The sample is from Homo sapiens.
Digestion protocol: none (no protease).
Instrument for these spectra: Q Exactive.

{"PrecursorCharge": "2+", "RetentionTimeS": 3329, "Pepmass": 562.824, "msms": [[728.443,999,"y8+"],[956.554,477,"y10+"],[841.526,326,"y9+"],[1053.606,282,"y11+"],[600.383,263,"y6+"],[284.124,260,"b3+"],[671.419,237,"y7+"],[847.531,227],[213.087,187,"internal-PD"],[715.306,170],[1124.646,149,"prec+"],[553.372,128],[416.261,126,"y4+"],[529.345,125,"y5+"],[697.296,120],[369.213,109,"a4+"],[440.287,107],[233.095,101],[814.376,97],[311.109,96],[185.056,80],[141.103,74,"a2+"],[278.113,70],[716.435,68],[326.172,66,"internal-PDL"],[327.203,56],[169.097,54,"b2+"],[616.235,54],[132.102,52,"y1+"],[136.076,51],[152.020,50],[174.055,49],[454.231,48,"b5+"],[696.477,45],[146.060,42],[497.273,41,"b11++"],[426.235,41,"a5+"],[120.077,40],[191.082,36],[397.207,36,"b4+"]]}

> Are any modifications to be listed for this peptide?
No modification to report.

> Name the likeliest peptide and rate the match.
APDLGAALGRAL, probability 0.99

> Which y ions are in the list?
y1, y4, y5, y6, y7, y8, y9, y10 and y11.